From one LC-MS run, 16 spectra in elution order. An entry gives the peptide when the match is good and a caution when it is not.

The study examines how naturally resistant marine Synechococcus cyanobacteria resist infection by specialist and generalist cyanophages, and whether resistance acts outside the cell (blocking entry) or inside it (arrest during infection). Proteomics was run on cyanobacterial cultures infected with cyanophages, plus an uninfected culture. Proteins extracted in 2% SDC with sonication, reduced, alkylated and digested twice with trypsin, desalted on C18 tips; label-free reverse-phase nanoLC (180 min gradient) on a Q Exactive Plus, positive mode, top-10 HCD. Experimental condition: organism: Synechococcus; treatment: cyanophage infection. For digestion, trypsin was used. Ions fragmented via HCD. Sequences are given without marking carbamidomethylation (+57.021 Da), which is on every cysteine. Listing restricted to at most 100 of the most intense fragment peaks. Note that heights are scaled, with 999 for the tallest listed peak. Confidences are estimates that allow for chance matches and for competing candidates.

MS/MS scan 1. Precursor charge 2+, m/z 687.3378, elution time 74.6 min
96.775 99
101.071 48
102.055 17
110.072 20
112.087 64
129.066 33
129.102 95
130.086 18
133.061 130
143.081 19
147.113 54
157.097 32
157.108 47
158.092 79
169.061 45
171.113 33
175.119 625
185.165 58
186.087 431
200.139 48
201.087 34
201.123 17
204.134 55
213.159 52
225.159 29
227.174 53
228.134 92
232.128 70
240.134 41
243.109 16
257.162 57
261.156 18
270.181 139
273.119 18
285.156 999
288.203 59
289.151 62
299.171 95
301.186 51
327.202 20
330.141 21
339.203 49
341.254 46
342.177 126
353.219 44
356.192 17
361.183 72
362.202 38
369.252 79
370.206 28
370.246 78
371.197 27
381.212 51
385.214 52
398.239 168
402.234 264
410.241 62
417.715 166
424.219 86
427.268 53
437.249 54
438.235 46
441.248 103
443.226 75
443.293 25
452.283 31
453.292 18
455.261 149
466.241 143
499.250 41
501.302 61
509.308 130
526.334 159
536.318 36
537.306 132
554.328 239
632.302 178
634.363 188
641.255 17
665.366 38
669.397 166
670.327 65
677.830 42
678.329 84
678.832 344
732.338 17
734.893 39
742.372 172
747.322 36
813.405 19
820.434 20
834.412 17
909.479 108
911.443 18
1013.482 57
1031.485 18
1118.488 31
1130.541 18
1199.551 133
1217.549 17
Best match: unknown
Neutral mass: 1372.661 Da

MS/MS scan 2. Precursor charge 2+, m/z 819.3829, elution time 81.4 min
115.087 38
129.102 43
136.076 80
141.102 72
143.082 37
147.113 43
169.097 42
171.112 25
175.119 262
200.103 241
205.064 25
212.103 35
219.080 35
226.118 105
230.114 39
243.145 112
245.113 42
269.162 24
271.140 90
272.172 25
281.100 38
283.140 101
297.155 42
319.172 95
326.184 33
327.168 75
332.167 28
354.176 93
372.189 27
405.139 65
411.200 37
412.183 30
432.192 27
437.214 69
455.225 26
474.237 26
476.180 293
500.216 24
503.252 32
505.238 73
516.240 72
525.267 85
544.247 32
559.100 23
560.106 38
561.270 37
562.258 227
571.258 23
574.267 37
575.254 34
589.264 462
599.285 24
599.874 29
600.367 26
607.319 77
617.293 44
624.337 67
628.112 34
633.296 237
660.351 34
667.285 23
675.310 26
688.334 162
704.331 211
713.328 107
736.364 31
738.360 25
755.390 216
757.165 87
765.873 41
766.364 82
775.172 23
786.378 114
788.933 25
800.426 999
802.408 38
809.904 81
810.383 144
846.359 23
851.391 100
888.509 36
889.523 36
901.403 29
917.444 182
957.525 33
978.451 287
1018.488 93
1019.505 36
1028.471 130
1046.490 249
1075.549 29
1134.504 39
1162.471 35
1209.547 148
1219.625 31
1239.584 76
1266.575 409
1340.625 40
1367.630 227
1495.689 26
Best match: AAGATGYT[Formyl]VNAAGGEGSR
Probability correct: 90%
Close rivals: none
PTMs: formylation on T8 | Calculated mass: 1636.7441 Da | Neutral mass: 1636.751 Da | Stretches of unproven order: V9-N10, G14-E15, G16-S17
Fragment annotation: a2 115.09, immonium Y 136.08, b2 143.08, y1 175.12, b3 200.10, internal GAT-H2O 212.10, internal GAT 230.11, a4 243.15, b4 271.14, y3 319.17, b5-H2O 354.18, b5 372.19, b6-H2O 411.20, y5 505.24, y6-H2O 544.25, y6 562.26, b7-H2O 574.27, y7 633.30, y14-H2O(2+) 675.31, y8 704.33, precursor-H2O(2+) 810.38, y10 917.44, y11-H2O 1028.47, y11 1046.49, y12 1209.55, y13 1266.58, y14 1367.63, y16 1495.69

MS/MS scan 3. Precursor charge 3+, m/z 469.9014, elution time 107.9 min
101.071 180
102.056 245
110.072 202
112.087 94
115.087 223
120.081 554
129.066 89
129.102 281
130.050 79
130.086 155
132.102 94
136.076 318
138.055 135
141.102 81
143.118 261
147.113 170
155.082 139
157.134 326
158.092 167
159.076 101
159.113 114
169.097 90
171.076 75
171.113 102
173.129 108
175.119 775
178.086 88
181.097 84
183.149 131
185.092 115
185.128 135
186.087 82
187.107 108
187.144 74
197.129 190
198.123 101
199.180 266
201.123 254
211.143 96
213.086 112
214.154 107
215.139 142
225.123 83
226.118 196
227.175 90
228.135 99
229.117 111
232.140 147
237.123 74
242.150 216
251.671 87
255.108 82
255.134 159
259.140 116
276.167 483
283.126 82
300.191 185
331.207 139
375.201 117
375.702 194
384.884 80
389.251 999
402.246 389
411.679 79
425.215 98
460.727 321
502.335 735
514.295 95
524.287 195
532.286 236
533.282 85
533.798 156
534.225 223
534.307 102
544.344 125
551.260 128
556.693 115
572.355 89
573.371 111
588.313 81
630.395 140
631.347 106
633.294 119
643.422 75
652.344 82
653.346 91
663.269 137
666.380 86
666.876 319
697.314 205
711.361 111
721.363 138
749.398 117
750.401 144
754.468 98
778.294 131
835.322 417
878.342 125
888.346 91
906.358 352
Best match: not identified
Neutral mass: 1406.682 Da

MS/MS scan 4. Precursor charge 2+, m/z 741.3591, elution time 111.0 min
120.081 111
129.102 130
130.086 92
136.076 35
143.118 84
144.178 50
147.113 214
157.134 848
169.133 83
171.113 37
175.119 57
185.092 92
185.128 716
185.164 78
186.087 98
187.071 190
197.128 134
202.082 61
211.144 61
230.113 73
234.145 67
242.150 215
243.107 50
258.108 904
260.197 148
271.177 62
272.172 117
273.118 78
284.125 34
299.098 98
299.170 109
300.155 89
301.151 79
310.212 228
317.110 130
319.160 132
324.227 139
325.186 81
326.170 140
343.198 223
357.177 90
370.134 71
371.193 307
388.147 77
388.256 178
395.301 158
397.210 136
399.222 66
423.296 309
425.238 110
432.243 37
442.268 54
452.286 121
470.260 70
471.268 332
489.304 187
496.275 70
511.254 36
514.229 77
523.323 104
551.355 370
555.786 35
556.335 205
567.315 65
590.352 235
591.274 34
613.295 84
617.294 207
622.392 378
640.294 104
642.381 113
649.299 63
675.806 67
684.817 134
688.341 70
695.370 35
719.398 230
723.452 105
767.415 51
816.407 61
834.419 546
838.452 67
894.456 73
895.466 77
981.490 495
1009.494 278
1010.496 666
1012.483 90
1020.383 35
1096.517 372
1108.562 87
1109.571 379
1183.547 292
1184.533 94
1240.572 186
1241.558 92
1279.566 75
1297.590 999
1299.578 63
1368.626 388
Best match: unknown
Neutral mass: 1480.704 Da

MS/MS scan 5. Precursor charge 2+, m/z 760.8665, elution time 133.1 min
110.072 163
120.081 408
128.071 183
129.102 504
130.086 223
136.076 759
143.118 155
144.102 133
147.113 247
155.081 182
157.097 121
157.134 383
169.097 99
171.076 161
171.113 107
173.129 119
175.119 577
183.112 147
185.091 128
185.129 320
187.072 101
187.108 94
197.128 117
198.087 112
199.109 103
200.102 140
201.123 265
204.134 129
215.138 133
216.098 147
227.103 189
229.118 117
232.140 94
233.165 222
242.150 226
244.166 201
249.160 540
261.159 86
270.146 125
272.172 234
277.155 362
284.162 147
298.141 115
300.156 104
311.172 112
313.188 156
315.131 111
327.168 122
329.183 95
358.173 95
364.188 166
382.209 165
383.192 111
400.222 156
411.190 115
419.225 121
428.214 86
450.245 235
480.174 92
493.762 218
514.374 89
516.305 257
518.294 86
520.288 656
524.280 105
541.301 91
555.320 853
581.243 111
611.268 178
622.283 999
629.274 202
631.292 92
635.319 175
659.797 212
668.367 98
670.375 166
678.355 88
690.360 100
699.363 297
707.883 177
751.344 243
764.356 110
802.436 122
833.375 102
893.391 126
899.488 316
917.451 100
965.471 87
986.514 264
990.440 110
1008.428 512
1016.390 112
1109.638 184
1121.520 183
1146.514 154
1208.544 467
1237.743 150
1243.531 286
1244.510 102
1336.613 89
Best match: ALQSLS[Formyl]EEDPTFR
Probability correct: 90%
Close rivals: none
PTMs: formylation on S6 | Calculated mass: 1519.7155 Da | Neutral mass: 1519.718 Da | Stretches of unproven order: A1-L2, P10-F12
Fragment annotation: immonium F 120.08, a2 157.13, y1 175.12, b2 185.13, internal LQS-H2O 311.17, b3 313.19, internal LQS 329.18, b4-H2O 382.21, b4-NH3 383.19, b4 400.22, y4 520.29, y5 635.32, y11-H2O(2+) 659.80, y6 764.36, y7 893.39, y8 1008.43, y9 1121.52, y10 1208.54, y11 1336.61

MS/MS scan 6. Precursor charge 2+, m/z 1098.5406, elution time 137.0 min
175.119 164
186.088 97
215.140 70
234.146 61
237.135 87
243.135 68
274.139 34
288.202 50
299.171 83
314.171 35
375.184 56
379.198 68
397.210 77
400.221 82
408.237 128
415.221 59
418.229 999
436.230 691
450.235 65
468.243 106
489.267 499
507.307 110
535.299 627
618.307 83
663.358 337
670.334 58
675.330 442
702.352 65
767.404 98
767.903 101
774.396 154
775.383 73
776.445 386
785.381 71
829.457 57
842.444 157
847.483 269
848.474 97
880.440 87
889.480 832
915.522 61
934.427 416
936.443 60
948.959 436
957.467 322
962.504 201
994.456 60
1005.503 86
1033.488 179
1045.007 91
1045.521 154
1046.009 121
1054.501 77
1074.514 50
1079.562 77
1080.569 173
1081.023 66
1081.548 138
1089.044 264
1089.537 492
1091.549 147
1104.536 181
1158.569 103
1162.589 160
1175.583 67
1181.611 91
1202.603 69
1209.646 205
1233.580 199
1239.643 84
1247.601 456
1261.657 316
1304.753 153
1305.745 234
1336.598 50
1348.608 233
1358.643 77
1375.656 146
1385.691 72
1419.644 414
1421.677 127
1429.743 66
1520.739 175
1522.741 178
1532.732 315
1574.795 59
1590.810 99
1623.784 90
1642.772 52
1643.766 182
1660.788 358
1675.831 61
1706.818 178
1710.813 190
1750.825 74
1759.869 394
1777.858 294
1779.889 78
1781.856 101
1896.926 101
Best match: NALHVQLADEAVCVGEAPSSK as its M+1 isotope
Probability correct: 99%
Close rivals: none
PTMs: only the fixed ones | Calculated mass: 2194.0688 Da | Neutral mass: 2195.067 Da (M+1 peak) | Stretches of unproven order: N1-A2, P18-S19, S20-K21
Fragment annotation: b2 186.09, y2 234.15, internal HV 237.14, b3 299.17, y4-H2O 400.22, a4 408.24, y4 418.23, b4 436.23, y5 489.27, a5 507.31, b5 535.30, y6 618.31, b6 663.36, y7 675.33, y8 774.40, b7 776.45, b8 847.48, y17(2+) 880.44, y9 934.43, y18(2+) 948.96, b9 962.50, y19(2+) 1005.50, y10 1033.49, b10-NH3 1074.51, precursor-H2O(2+) 1089.04, precursor-NH3(2+) 1089.54, b10 1091.55, y11 1104.54, b11 1162.59, y12 1233.58, b12 1261.66, y13 1348.61, y14 1419.64, b13 1421.68, b14 1520.74, y15 1532.73, y16-H2O 1642.77, y16-NH3 1643.77, y16 1660.79, b16 1706.82, y17 1759.87, b17 1777.86, y18 1896.93

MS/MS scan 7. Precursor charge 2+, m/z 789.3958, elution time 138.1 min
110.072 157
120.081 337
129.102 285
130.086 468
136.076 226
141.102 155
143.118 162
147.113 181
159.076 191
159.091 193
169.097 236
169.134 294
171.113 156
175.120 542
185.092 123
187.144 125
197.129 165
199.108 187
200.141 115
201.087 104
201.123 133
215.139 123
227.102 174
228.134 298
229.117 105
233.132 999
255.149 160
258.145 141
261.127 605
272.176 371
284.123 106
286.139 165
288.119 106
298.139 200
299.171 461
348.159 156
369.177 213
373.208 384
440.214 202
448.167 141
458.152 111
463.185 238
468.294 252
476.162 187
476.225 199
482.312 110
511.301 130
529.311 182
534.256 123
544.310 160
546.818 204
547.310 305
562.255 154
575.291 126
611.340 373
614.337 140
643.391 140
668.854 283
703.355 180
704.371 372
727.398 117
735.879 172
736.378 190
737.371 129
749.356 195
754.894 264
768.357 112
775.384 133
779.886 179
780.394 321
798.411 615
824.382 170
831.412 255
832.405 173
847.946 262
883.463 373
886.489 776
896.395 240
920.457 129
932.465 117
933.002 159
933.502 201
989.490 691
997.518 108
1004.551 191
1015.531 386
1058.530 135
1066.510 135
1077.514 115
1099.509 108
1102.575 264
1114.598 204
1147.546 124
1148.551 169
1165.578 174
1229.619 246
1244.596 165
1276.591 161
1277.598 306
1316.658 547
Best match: M[Oxidation]LSDVEPLEAESLK as its M+1 isotope
Probability correct: 99%
Close rivals: none
PTMs: oxidation on M1 | Calculated mass: 1575.7702 Da | Neutral mass: 1576.777 Da (M+1 peak) | Stretches of unproven order: M1-L2, P7-E9, A10-L13
Fragment annotation: y1-H2O 129.10, y1-NH3 130.09, y1 147.11, b2-CH4SO 197.13, a2 233.13, b2 261.13, internal AES 288.12, b3 348.16, b4 463.19, a5 534.26, y5 547.31, b5 562.26, precursor-H2O(2+) 779.89, precursor-H2O(2+) 13C 780.39, y8 886.49, y9-H2O 997.52, y9 1015.53, y10 1114.60, y11 1229.62, y12 1316.66

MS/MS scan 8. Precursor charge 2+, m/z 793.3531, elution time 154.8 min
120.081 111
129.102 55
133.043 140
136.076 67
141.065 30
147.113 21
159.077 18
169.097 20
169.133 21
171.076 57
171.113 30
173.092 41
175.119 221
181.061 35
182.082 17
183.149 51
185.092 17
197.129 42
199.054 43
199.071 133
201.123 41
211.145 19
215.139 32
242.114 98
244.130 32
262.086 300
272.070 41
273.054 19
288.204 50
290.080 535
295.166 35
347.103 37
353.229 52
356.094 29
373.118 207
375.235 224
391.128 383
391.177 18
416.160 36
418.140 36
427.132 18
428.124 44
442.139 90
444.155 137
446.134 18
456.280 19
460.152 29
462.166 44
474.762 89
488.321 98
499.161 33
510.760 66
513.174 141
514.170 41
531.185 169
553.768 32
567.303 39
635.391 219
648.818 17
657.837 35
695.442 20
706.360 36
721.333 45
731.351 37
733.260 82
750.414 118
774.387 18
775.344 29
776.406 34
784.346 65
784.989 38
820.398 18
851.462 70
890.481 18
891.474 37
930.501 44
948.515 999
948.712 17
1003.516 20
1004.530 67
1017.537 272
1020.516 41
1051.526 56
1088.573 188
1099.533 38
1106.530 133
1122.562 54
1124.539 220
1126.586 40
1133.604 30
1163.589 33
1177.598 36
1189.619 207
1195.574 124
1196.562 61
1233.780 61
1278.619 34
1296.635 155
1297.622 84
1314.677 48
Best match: CETACP[Oxidation]TDFLSIR
Probability correct: 65%
Close rivals: none
Neutral mass: 1584.692 Da
Fragment annotation: immonium F 120.08, a1 133.04, internal TA 173.09, y1 175.12, internal LS 201.12, a2 262.09, b2-H2O 272.07, y2 288.20, b2 290.08, b3-H2O 373.12, y3 375.24, b3 391.13, b4-H2O 444.16, b4 462.17, y4 488.32, y9-H2O(2+) 553.77, y5 635.39, y11(2+) 648.82, y6 750.41, precursor-H2O(2+) 784.35, y7 851.46, y9-H2O 1106.53, y9 1124.54, y10 1195.57, y11-H2O 1278.62, y11 1296.64

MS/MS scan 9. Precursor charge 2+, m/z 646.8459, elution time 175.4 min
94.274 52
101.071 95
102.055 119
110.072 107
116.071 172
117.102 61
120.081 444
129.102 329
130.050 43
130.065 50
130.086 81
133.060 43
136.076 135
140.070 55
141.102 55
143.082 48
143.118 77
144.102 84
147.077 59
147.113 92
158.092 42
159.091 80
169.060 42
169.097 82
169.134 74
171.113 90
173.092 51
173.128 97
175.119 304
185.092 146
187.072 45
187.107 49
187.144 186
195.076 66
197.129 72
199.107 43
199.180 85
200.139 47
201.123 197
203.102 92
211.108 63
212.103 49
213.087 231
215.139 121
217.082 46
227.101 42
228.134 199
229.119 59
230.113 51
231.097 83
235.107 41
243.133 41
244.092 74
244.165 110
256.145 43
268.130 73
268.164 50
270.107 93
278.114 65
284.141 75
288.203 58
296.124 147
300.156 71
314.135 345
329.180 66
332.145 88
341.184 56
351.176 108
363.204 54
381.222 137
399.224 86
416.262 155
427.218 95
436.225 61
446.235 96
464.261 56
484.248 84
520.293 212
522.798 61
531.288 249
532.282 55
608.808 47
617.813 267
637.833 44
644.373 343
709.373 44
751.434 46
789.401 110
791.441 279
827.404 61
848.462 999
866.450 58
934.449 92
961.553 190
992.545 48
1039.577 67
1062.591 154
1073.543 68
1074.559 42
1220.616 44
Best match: Q[Deamidated]TTLGFIDQLR
Probability correct: 99%
Close rivals: none
PTMs: deamidation on Q1 | Calculated mass: 1291.6772 Da | Neutral mass: 1291.677 Da | Stretches of unproven order: Q1-T2
Fragment annotation: immonium Q 101.07, a1 102.06, immonium F 120.08, internal LG-CO 143.12, y1-NH3 158.09, internal LG 171.11, y1 175.12, internal TL-CO 187.14, internal TL-H2O 197.13, internal ID-CO 201.12, a2 203.10, b2-H2O 213.09, internal TL 215.14, internal ID 229.12, b2 231.10, internal DQ 244.09, y2 288.20, b3-H2O 314.14, b3 332.15, y3 416.26, b4-H2O 427.22, y9-H2O(2+) 522.80, y4 531.29, y5 644.37, y6 791.44, y7 848.46, y8 961.55, y9 1062.59

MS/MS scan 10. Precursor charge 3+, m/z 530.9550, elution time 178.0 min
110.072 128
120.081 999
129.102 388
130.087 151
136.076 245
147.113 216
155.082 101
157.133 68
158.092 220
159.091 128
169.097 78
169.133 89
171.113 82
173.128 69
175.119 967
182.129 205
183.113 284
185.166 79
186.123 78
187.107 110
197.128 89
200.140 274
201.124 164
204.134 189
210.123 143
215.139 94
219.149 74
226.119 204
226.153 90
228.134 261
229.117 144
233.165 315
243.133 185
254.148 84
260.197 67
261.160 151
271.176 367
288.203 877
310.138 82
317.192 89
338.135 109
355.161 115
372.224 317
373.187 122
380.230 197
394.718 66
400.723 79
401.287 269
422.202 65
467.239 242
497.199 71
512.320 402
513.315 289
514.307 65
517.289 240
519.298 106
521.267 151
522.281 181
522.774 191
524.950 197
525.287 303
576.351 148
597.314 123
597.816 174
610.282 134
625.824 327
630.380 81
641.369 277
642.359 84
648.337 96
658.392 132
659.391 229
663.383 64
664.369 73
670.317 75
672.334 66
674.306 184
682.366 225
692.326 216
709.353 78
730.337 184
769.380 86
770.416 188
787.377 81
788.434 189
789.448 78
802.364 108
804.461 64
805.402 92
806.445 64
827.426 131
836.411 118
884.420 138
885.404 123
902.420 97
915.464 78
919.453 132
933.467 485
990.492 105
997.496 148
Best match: QVIGPVLDVEFPAGK + a sodium ion in place of a proton (+21.982 Da) (site open)
Probability correct: 90%
Close rivals: none
Neutral mass: 1589.843 Da
Fragment annotation: immonium F 120.08, y1-H2O 129.10, y1-NH3 130.09, y1 147.11, y2-H2O 186.12, y2-NH3 187.11, a2 200.14, y2 204.13, b2-H2O 210.12, internal PAG 226.12, b2 228.13, internal GPV 254.15, y4 372.22, internal FPAG 373.19, b4-H2O 380.23, y5 519.30, precursor-H2O(3+) 524.95, precursor-H2O(3+) 13C 525.29, b6-H2O 576.35, y11(2+) 597.31, y11(2+) 13C 597.82, y12(2+) 625.82, y6 670.32, y13(2+) 682.37, y7 769.38, b8-H2O 804.46, y8 884.42, y9 997.50

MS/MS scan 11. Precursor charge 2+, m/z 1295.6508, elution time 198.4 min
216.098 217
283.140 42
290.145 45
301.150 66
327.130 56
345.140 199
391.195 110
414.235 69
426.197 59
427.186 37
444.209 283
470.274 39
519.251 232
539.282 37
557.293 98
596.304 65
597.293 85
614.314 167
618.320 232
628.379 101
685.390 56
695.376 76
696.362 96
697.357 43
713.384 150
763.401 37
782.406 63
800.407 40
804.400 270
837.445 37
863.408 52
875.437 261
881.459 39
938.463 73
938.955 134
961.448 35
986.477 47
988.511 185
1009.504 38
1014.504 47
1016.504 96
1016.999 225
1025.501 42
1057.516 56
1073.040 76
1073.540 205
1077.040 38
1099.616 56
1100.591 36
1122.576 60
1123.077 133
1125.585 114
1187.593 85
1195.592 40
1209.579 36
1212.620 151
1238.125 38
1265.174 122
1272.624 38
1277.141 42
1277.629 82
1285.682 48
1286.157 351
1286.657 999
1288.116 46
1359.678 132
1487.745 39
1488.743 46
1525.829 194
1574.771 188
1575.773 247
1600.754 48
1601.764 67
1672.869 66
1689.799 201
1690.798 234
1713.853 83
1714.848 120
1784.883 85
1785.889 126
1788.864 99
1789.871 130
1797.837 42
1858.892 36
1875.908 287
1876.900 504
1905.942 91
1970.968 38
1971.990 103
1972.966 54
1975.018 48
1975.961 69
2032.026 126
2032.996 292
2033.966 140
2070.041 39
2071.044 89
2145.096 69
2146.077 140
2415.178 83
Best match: NTEVLGVSVDSQFSHLAW[Oxidation]IQTSR
Probability correct: 55%
Close rivals: none
Neutral mass: 2589.287 Da
Fragment annotation: b2 216.10, b3-H2O 327.13, b3 345.14, b4-H2O 426.20, b4-NH3 427.19, b4 444.21, b5-H2O 539.28, b5 557.29, b6-H2O 596.30, b6-NH3 597.29, b6 614.31, a7 685.39, b7-H2O 695.38, b7-NH3 696.36, b7 713.38, b8-H2O 782.41, b8 800.41, b10 1014.50, b15 1600.75, b15 13C 1601.76, b16 1713.85, b16 13C 1714.85, b17 1784.88, b17 13C 1785.89

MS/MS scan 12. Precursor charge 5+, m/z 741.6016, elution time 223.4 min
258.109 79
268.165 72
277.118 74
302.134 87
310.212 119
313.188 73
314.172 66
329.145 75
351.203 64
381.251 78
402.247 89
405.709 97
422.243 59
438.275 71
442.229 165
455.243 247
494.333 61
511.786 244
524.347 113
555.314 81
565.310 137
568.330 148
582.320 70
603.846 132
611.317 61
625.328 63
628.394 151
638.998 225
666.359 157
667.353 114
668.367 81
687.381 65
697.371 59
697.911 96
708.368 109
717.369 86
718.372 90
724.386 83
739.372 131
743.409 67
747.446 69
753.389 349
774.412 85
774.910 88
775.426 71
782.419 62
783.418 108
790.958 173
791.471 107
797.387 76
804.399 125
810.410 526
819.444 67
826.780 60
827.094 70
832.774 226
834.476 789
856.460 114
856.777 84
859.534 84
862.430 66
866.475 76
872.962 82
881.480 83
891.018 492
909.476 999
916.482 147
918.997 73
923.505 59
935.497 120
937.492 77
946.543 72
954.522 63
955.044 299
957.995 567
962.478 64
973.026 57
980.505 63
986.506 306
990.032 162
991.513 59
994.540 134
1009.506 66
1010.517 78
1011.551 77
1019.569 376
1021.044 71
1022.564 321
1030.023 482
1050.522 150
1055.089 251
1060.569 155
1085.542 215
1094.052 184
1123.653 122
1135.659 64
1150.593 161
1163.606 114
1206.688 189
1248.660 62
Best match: no peptide assigned
Neutral mass: 3702.972 Da

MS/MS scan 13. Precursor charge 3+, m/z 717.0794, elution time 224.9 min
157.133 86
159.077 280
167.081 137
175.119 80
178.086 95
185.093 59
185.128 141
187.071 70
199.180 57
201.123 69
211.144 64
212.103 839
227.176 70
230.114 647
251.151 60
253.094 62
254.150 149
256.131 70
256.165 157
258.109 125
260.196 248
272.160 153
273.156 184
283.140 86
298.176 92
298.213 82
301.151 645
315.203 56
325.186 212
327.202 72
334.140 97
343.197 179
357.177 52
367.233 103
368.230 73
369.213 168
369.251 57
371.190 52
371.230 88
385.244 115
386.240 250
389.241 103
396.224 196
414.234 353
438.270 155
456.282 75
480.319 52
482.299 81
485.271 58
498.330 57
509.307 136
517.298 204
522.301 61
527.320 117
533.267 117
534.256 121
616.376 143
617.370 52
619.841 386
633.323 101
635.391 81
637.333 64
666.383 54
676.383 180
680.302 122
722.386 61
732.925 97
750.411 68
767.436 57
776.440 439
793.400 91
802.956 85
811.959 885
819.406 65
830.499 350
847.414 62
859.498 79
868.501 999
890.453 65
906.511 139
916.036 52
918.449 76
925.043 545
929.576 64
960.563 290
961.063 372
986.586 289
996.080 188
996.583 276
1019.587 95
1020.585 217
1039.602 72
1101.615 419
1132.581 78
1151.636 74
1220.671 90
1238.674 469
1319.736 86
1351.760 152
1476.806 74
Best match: unknown
Neutral mass: 2148.216 Da

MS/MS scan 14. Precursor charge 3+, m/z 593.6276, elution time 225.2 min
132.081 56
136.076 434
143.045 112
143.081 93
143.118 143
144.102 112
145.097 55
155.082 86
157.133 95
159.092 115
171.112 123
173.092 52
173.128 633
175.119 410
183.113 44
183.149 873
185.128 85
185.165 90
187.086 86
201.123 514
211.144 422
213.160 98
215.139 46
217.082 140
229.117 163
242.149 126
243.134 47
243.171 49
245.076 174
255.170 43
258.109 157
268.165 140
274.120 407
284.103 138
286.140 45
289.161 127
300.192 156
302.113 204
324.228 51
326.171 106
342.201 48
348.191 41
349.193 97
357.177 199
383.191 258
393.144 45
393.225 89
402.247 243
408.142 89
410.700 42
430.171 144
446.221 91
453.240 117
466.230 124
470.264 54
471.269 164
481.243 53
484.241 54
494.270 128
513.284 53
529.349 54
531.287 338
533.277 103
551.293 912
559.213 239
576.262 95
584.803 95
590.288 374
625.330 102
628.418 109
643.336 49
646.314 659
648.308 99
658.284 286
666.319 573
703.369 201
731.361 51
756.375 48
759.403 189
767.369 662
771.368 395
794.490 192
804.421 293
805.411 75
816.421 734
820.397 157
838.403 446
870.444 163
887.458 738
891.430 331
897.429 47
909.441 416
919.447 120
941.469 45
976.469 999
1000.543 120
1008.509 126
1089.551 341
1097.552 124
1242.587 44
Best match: unknown
Neutral mass: 1777.861 Da

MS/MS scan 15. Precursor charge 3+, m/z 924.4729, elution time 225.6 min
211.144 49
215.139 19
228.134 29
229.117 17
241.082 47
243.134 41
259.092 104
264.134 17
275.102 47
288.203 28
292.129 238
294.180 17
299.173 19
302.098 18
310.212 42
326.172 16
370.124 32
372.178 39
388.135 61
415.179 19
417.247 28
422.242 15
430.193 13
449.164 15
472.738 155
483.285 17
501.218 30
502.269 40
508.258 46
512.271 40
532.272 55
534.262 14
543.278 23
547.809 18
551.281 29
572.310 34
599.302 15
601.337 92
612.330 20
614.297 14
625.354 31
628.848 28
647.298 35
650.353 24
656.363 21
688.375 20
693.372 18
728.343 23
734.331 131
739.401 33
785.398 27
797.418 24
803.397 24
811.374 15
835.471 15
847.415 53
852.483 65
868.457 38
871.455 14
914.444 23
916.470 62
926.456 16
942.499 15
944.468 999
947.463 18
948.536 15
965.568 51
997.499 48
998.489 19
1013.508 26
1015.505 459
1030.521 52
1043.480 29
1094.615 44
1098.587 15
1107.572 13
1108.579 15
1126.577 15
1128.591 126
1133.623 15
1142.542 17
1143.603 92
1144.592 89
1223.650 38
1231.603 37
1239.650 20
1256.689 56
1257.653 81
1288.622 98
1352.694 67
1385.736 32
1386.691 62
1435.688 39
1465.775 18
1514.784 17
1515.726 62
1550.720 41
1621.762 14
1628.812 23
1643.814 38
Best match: unidentified
Neutral mass: 2770.397 Da

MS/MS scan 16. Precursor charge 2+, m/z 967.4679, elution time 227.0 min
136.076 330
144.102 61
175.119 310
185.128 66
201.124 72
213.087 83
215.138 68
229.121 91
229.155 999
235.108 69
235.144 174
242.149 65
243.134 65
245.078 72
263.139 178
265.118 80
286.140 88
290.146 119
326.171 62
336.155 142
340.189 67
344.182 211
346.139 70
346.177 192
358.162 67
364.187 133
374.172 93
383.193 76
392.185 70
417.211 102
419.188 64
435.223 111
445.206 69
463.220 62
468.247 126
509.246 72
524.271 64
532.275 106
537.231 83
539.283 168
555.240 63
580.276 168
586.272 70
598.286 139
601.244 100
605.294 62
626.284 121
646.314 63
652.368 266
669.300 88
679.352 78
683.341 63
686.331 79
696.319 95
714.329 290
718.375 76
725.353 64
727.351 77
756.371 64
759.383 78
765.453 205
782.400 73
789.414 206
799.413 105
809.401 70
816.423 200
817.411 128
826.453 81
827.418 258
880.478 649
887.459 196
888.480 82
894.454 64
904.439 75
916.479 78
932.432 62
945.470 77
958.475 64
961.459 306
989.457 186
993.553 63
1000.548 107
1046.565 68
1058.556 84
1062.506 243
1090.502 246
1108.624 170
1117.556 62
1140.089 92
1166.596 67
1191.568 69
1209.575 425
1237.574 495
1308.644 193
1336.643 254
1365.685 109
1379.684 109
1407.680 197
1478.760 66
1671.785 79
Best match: no confident match
Neutral mass: 1932.921 Da